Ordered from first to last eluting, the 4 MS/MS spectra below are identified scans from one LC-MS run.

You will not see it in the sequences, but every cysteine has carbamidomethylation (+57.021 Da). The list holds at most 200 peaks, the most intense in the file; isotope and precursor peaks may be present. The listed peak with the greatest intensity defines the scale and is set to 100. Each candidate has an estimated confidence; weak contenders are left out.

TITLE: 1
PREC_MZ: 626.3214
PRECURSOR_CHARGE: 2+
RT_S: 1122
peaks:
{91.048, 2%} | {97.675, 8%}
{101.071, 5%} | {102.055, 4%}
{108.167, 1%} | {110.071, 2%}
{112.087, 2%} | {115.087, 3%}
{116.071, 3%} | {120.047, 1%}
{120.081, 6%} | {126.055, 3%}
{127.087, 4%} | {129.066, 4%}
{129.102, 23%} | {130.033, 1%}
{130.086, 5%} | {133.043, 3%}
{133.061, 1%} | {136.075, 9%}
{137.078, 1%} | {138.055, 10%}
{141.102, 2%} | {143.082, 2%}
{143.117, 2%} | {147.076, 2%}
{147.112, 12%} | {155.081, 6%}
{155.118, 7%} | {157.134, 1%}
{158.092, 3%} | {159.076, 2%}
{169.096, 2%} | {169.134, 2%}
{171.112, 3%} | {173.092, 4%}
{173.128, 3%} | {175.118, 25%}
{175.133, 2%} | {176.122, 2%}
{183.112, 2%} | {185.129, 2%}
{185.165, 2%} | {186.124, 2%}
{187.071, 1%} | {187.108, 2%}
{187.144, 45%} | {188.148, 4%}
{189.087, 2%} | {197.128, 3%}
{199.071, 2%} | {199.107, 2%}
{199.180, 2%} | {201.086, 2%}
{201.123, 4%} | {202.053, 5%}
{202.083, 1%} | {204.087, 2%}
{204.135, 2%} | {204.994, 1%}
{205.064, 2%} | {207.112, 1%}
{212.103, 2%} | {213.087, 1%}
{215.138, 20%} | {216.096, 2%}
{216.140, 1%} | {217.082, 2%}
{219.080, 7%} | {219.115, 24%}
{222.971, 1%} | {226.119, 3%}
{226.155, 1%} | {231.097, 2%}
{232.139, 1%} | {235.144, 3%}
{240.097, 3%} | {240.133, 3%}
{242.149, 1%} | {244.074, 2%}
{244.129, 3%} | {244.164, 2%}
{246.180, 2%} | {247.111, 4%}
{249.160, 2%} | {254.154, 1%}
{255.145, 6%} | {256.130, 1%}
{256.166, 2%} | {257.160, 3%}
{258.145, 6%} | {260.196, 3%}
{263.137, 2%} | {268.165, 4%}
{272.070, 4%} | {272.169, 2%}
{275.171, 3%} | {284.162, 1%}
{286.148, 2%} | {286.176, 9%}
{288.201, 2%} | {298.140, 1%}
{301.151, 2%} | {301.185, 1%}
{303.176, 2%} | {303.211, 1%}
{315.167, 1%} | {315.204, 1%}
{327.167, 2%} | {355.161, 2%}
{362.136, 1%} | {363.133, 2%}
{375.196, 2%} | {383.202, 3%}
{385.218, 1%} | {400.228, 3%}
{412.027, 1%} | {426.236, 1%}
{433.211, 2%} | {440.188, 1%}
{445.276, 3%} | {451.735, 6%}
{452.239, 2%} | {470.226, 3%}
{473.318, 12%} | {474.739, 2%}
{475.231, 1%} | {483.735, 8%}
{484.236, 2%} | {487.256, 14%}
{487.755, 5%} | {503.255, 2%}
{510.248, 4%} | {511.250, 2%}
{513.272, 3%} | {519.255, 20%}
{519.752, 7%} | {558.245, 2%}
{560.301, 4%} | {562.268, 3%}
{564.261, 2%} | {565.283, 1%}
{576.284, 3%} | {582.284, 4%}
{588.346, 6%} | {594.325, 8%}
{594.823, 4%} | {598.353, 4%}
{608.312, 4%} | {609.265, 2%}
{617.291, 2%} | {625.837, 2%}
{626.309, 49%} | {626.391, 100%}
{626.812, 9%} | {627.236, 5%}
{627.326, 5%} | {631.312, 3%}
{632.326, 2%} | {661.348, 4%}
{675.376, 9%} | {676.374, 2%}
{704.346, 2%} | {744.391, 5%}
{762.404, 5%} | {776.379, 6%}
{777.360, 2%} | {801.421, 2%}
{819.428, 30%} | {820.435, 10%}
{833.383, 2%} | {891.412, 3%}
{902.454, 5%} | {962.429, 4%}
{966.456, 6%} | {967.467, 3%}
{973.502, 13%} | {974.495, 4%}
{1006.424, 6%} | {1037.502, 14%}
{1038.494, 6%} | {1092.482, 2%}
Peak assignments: y1 at 175.118 | y2 at 303.211 | y4 at 473.318 | y5 at 588.346 | y6 at 675.376 | y7 at 762.404 | y8 at 819.428 | y9 at 966.456 | y9^2+ at 483.735 | y10 at 1037.502 | y10^2+ at 519.255 | b2 at 215.138 | b3 at 286.176 | b4 at 433.211 | y1-17 at 158.092 | y7-18 at 744.391 | y8-18 at 801.421 | y9-64^2+ at 451.735 | y10-64 at 973.502 | y10-64^2+ at 487.256 | y10-18^2+ at 510.248 | b2-18 at 197.128 | b3-18 at 268.165 | b5-64 at 426.236 | a2 at 187.144 | precursor-64^2+ at 594.325 | int AM(+15.99)GS at 363.133 | immonium R-17 at 112.087 | y1 13C at 176.122 | a2 13C at 188.148 | b2 13C at 216.140 | y9-64^2+ 13C at 452.239 | y9^2+ 13C at 484.236 | y10-64^2+ 13C at 487.755 | y10^2+ 13C at 519.752 | precursor-64^2+ 13C at 594.823 | y6 13C at 676.374 | y8 13C at 820.435 | y9 13C at 967.467
Assignment: TIAM(+15.99)GSSDGLKR
Match confidence: 99%
Mass error: -0.5 ppm
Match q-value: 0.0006
Order not fixed by the main ion series: T1-I2, G9-L10

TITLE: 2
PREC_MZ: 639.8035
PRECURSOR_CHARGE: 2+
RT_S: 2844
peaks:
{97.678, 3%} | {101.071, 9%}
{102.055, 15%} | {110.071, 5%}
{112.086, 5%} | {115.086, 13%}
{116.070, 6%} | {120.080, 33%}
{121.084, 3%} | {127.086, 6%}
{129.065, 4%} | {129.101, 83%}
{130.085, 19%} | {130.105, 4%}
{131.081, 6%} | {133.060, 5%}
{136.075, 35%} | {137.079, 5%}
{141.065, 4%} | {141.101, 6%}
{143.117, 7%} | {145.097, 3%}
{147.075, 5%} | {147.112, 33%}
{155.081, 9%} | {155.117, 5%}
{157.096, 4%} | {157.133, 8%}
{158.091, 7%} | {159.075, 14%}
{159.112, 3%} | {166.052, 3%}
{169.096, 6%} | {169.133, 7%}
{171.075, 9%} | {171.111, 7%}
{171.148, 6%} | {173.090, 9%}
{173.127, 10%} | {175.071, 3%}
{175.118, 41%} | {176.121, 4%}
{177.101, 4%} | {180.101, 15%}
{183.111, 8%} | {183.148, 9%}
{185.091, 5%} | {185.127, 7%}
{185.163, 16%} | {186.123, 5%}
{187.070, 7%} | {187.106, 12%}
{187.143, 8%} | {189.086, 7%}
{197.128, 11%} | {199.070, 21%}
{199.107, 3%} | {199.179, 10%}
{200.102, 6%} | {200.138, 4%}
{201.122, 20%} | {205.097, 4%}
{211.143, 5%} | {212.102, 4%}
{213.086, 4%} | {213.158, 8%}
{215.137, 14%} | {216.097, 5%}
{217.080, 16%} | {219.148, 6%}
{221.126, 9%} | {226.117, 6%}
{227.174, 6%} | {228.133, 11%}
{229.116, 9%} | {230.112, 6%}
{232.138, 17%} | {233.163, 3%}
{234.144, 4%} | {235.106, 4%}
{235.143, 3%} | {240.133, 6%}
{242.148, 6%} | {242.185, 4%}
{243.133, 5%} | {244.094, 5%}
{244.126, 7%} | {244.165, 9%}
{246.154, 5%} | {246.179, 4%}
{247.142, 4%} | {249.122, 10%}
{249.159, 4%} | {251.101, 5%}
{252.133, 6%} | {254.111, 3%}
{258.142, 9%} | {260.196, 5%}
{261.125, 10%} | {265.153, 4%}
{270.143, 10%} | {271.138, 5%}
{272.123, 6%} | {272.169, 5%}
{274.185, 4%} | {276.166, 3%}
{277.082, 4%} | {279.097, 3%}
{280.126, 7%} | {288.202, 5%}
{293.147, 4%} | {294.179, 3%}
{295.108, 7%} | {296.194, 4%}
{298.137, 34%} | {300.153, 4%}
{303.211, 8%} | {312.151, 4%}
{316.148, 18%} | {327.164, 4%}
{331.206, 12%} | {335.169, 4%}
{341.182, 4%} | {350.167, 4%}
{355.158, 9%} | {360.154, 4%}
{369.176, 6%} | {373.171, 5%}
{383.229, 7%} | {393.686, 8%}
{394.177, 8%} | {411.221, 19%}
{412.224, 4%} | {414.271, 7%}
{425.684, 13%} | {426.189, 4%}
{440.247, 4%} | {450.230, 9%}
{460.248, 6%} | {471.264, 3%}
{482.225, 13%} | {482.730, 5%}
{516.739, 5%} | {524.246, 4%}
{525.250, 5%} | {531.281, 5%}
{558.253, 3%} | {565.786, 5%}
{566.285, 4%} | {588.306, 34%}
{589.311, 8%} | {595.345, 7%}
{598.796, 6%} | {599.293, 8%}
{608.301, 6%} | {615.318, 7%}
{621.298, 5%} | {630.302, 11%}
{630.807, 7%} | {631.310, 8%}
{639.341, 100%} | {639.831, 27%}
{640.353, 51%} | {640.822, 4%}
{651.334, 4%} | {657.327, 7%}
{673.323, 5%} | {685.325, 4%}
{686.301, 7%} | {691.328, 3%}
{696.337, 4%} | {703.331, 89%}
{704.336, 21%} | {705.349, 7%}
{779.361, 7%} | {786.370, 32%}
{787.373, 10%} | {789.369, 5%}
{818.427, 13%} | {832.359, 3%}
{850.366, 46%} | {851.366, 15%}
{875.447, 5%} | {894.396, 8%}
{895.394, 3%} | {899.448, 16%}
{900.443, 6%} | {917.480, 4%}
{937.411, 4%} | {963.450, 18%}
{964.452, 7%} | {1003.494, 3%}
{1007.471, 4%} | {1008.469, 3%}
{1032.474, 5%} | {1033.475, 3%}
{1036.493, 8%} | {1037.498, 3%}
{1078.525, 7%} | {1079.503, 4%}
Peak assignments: y1 at 175.118 | y2 at 232.138 | y3 at 331.206 | y4 at 460.248 | y5 at 531.281 | y6 at 588.306 | y7 at 703.331 | y8 at 850.366 | y8^2+ at 425.684 | y9 at 963.450 | y9^2+ at 482.225 | b2 at 217.080 | b3 at 316.148 | y1-17 at 158.091 | y7-18 at 685.325 | y7-17 at 686.301 | y8-64 at 786.370 | y8-18 at 832.359 | y8-64^2+ at 393.686 | y9-64 at 899.448 | y9-64^2+ at 450.230 | b2-18 at 199.070 | b3-18 at 298.137 | b4-18 at 411.221 | b5-18 at 558.253 | a1 at 102.055 | a2 at 189.086 | int AEV at 300.153 | immonium R-17 at 112.086 | y1 13C at 176.121 | b4-18 13C at 412.224 | y8^2+ 13C at 426.189 | y9^2+ 13C at 482.730 | y6 13C at 589.311 | y7 13C at 704.336 | y8-64 13C at 787.373 | y8 13C at 851.366 | y9 13C at 964.452
Assignment: ESVLM(+15.99)DGAEVGR
Match confidence: 99%
Mass error: +0.2 ppm
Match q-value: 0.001
Order not fixed by the main ion series: E1-S2

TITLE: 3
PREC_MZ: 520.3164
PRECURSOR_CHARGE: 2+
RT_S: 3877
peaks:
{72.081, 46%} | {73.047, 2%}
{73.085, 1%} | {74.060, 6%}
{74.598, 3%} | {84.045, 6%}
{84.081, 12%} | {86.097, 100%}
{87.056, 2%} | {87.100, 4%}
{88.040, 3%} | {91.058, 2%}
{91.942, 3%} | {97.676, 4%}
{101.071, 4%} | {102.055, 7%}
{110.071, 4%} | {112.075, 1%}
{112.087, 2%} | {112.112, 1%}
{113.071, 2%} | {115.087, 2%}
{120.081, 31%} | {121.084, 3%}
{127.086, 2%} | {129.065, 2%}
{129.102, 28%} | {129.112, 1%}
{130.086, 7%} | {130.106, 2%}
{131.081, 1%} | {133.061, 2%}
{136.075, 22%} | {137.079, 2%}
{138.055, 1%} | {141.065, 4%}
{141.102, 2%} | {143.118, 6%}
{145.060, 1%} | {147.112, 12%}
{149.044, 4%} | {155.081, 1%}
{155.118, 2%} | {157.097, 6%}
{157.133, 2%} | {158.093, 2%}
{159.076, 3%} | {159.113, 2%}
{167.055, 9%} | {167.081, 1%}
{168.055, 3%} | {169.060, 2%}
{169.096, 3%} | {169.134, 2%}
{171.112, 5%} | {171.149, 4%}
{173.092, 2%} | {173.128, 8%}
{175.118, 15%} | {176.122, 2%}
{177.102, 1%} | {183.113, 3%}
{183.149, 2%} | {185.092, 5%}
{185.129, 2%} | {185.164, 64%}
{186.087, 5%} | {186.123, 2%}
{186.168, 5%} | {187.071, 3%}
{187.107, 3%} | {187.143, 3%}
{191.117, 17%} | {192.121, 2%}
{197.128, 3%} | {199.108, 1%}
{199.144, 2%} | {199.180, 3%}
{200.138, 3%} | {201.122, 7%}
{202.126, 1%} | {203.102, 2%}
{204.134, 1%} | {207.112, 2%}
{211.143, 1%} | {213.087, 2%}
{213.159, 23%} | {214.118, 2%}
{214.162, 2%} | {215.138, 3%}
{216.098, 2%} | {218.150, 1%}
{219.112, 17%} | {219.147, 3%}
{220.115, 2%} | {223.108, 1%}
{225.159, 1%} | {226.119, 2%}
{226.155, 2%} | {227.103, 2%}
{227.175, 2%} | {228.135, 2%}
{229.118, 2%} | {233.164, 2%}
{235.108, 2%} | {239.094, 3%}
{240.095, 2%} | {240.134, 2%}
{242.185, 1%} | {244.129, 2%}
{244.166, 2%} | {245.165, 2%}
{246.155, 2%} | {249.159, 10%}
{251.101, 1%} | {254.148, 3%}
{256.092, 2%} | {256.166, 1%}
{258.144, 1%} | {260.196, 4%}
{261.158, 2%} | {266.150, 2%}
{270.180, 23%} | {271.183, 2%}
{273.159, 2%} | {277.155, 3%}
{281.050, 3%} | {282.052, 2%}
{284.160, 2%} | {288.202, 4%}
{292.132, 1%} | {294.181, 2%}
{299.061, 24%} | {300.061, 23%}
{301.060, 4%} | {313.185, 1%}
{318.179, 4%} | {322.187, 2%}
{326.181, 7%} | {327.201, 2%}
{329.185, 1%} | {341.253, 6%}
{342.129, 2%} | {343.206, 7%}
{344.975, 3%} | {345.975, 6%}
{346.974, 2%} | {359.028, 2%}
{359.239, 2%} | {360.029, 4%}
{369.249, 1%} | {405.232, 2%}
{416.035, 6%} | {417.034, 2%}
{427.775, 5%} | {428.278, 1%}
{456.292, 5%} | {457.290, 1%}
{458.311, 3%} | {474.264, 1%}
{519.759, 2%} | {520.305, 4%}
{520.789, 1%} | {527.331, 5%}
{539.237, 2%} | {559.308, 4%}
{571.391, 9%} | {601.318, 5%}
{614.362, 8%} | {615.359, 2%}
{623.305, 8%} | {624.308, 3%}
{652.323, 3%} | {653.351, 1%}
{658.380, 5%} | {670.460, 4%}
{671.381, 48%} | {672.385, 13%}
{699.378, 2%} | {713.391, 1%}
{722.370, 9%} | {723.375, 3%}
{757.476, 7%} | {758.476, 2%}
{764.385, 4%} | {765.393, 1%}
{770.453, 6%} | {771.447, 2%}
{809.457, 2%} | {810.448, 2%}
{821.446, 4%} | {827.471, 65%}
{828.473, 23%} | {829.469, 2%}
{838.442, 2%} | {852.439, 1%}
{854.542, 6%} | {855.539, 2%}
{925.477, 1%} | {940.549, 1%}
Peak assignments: y1 at 175.118 | y2 at 246.155 | y3 at 343.206 | y4 at 456.292 | y5 at 527.331 | y6 at 614.362 | y7 at 671.381 | y8 at 770.453 | y9 at 827.471 | y10 at 940.549 | b2 at 213.159 | b3 at 270.180 | b4 at 369.249 | y1-17 at 158.093 | y3-17 at 326.181 | y9-18 at 809.457 | y9-17 at 810.448 | y9-18^2+ at 405.232 | a2 at 185.164 | a3 at 242.185 | a4 at 341.253 | int GV-28 at 129.102 | int SA-28 at 131.081 | int SA-18 at 141.065 | int PA-28 at 141.102 | int IG-28 at 143.118 | int GS at 145.060 | int GV at 157.097 | int AL-28 at 157.133 | int SA at 159.076 | int PA at 169.096 | int IG at 171.112 | int LP-28 at 183.149 | int AL at 185.129 | int LP at 211.143 | int GVG at 214.118 | int GSA at 216.098 | int VGS-18 at 226.119 | int VGS at 244.129 | int IGVG at 327.201 | immonium V at 72.081 | immonium L/I at 86.097 | immonium R-17 at 112.087 | immonium R at 129.112 | immonium V 13C at 73.085 | immonium L/I 13C at 87.100 | int GV-28 13C at 130.106 | y1 13C at 176.122 | a2 13C at 186.168 | b2 13C at 214.162 | b3 13C at 271.183 | y6 13C at 615.359 | y7 13C at 672.385 | y9 13C at 828.473
Assignment: VIGVGSALPAR
Match confidence: 99%
Mass error: -0.3 ppm
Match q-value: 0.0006
Order not fixed by the main ion series: none

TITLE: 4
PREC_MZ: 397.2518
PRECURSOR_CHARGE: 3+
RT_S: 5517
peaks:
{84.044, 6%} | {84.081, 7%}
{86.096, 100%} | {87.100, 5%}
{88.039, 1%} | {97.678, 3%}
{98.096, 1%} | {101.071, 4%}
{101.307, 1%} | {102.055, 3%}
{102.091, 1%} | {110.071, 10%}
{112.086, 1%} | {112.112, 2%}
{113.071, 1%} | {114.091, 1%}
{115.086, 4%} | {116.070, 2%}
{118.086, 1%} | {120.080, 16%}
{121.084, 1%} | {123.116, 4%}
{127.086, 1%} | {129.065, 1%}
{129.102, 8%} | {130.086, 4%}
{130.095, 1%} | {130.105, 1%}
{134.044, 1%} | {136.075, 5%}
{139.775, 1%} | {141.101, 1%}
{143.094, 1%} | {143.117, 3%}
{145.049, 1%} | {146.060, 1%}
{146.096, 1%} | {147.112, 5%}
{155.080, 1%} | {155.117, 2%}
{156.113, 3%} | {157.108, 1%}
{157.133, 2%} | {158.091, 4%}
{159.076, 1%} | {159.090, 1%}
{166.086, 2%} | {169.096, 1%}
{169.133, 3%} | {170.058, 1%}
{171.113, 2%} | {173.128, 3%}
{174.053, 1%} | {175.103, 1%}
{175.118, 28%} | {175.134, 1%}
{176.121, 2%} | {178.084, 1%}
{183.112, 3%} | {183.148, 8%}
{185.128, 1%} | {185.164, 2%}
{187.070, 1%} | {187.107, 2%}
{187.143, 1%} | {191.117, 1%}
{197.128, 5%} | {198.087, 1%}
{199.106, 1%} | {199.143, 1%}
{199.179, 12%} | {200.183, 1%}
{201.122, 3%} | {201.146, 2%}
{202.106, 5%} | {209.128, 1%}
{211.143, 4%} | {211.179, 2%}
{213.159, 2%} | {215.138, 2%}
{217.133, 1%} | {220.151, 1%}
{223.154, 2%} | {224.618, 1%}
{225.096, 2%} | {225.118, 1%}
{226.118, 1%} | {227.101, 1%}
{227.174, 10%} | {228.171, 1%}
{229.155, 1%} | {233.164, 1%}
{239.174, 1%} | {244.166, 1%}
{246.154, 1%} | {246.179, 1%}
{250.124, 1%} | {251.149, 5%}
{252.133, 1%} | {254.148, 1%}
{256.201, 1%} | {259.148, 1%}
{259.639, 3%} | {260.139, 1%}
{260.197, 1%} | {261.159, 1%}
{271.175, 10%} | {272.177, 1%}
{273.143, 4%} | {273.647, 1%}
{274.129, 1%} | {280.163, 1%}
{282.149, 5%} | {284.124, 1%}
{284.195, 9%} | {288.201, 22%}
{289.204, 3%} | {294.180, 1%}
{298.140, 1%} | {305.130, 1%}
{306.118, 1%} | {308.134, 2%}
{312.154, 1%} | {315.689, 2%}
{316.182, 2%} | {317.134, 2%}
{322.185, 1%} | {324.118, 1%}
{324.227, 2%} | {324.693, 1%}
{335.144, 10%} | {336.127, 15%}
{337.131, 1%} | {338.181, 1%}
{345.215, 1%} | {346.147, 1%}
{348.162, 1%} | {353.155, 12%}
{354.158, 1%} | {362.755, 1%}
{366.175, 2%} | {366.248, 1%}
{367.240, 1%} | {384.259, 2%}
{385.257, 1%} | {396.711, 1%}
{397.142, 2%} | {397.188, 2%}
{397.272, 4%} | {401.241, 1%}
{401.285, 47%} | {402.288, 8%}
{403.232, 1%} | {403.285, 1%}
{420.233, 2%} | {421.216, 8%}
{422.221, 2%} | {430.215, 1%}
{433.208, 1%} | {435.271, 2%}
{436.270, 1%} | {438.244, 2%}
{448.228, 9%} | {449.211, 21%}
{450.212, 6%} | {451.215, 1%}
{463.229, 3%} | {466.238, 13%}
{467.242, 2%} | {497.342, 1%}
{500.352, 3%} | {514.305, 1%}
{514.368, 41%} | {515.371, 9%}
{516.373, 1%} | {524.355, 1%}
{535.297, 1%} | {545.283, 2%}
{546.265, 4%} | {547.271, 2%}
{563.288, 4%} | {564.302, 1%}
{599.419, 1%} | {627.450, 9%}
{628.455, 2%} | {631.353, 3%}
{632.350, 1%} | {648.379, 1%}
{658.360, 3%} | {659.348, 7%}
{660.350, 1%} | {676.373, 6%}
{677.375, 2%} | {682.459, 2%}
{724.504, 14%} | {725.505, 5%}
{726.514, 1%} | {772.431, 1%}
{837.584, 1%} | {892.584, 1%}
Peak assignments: y1 at 175.118 | y2 at 288.201 | y3 at 401.285 | y3^2+ at 201.146 | y4 at 514.368 | y5 at 627.450 | y6 at 724.504 | y6^2+ at 362.755 | y7 at 837.584 | b3 at 353.155 | b4 at 466.238 | b5 at 563.288 | b5^2+ at 282.149 | b6 at 676.373 | y1-18 at 157.108 | y1-17 at 158.091 | y2-17 at 271.175 | y3-17 at 384.259 | y4-17 at 497.342 | b2-18 at 198.087 | b3-18 at 335.144 | b3-17 at 336.127 | b4-18 at 448.228 | b4-17 at 449.211 | b4-18^2+ at 224.618 | b5-18 at 545.283 | b5-17 at 546.265 | b5-18^2+ at 273.143 | b6-18 at 658.360 | b6-17 at 659.348 | b7-17 at 772.431 | a1 at 101.071 | a4 at 438.244 | a5 at 535.297 | a6 at 648.379 | int LP-28 at 183.148 | int LL-28 at 199.179 | int LP at 211.143 | int HL-28 at 223.154 | int SH at 225.096 | int LL at 227.174 | int HL at 251.149 | int LPL at 324.227 | int SHL at 338.181 | immonium Q-17 at 84.044 | immonium L/I at 86.096 | immonium H at 110.071 | immonium R-17 at 112.086 | immonium L/I 13C at 87.100 | y1 13C at 176.121 | int LL-28 13C at 200.183 | y2-17 13C at 272.177 | b5-18^2+ 13C at 273.647 | y2 13C at 289.204 | b3-17 13C at 337.131 | b3 13C at 354.158 | y3 13C at 402.288 | b4-17 13C at 450.212 | b4-17 13C2 at 451.215 | b4 13C at 467.242 | y4 13C at 515.371 | y4 13C2 at 516.373 | b5-17 13C at 547.271 | y5 13C at 628.455 | b6-17 13C at 660.350 | b6 13C at 677.375 | y6 13C at 725.505 | y6 13C2 at 726.514
Assignment: QSHLPLLIIR
Match confidence: 99%
Mass error: -0.6 ppm
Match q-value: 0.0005
Order not fixed by the main ion series: Q1-H3

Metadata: Protein digestion was performed with trypsin. The instrument in this experiment was Q Exactive Plus; ions were fragmented by HCD.